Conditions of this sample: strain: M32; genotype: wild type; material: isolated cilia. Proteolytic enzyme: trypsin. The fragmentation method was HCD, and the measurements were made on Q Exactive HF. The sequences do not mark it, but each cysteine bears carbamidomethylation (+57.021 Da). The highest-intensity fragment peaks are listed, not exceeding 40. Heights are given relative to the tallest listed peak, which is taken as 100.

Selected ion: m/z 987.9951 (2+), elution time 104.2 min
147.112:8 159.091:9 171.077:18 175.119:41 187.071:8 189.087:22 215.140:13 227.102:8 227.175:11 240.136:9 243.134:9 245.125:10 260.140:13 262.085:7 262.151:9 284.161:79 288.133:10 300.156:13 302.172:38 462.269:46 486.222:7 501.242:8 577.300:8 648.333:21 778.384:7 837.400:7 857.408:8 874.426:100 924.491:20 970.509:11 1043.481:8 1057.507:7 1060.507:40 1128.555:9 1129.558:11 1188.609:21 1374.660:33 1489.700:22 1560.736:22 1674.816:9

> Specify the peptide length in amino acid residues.
Residue count: 18.

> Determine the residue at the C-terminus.
Arginine, written R.

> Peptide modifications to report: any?
No, none.

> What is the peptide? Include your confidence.
1. STLLADGEKWPEADTVSR [99%]

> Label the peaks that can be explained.
159.091 is imm W | 171.077 is b(2)-H2O | 175.119 is y(1) | 187.071 is internal AD | 189.087 is b(2) | 215.140 is internal TL | 227.102 is internal PE | 227.175 is internal LL | 245.125 is y(2)-NH3 | 262.151 is y(2) | 284.161 is b(3)-H2O | 300.156 is internal LAD | 302.172 is b(3) | 462.269 is y(4) | 501.242 is internal GEKW | 577.300 is y(5) | 648.333 is y(6) | 837.400 is y(15)++ | 857.408 is b(16)++ | 874.426 is y(8) | 1043.481 is y(9)-NH3 | 1060.507 is y(9) | 1188.609 is y(10) | 1374.660 is y(12) | 1489.700 is y(13) | 1560.736 is y(14)